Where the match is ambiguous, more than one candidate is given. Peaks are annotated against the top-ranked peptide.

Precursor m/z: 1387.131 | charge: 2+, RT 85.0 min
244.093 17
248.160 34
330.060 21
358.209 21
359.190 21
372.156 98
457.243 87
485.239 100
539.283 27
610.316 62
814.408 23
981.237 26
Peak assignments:
248.160	y2
358.209	y3-H2O
359.190	y3-NH3
372.156	b3
457.243	a4
485.239	b4
539.283	y4
610.316	y5
814.408	y7
Match: (pyro)-QYPIVSIEDGLDESDWEGFAYQTK
Confidence in the match: 0.90
Modified residues: cyclisation to pyroglutamate on the N-terminus; Elemental formula: C126H177N27O44; Monoisotopic mass: 2772.2443 Da; Intensity explained: 88%; Cleavages seen: 6 of 23; Organism: Klebsiella pneumoniae

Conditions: The sample originates from Klebsiella pneumoniae. Cleaved with trypsin. Analysis was carried out on TripleTOF 5600.